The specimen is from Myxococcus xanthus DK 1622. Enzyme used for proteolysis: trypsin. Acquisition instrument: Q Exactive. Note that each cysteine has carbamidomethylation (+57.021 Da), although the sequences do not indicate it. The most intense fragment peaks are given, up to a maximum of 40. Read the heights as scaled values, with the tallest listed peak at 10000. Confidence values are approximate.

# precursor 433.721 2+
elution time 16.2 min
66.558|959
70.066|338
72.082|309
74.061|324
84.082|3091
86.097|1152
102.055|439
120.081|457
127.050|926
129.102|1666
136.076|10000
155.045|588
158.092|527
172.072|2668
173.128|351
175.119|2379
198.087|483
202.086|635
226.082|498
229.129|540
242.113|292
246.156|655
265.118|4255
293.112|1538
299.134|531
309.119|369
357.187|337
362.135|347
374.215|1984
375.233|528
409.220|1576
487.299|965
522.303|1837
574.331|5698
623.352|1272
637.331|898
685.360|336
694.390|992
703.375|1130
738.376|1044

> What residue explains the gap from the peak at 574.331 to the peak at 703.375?
Taking the difference yields 129.044, in agreement with glutamate (E), residue mass 129.043.

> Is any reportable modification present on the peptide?
No.

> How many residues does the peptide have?
8 residues.

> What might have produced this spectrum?
YESLGAAR (0.99)

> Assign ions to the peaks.
136.076 = Imm-Y, 574.331 = y6, 265.118 = a2, 175.119 = y1, 374.215 = y4, 293.112 = b2, 86.097 = Imm-L/I, 703.375 = y7, 487.299 = y5, 246.156 = y2, 229.129 = y2-NH3, 158.092 = y1-NH3, 102.055 = Imm-E, 362.135 = b3-H2O, 357.187 = y4-NH3, 685.360 = y7-H2O

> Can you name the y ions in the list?
y1, y2, y4, y5, y6 and y7.